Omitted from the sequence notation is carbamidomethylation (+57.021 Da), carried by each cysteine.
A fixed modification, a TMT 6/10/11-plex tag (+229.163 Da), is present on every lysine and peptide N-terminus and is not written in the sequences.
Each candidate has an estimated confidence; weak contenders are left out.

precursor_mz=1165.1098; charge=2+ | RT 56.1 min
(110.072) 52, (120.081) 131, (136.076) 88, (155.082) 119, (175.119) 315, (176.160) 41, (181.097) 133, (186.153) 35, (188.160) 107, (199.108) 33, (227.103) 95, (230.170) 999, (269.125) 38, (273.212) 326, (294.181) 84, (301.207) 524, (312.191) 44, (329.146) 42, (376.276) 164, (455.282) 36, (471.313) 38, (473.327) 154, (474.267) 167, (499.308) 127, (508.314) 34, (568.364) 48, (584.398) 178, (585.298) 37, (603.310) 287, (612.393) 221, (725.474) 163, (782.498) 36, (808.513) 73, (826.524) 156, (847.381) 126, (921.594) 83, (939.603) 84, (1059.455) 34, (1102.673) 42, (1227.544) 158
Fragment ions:
175.119,y1
474.267,y4
603.310,y5
847.381,y7
1059.455,y9
1227.544,y11
301.207,b1
499.308,b3
612.393,b4
725.474,b5
826.524,b6
939.603,b7
1102.673,b8
585.298,y5-H2O
808.513,b6-H2O
921.594,b7-H2O
273.212,a1
471.313,a3
584.398,a4
181.097,int(PT-H2O)
199.108,int(PT)
294.181,int(PTL-H2O)
312.191,int(PTL)
136.076,immonium Y
230.170,intact tag
Candidates:
#1 APTLLTLYPAPDEDEAVER [99%]
Molecular formula: C101[13C]4H166N23[15N]O35; Intensity explained: 80%; Bonds covered: 12 of 18; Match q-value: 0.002; Order taken from the database: P2-T3, P9-A10, P11-D12, E13-D14, A16-E18

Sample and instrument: The sample analysed here came from Mus musculus. Recorded for this sample: strain: C57BL/6 background; material: tibialis anterior muscle; health: mixed: healthy and Duchenne muscular dystrophy models; multiplexed genotypes: wild type, mdx, mdx52 (3 mice each); fraction: IEF fraction 10. Digest: trypsin. Spectra were acquired by HCD fragmentation; the instrument was Q Exactive.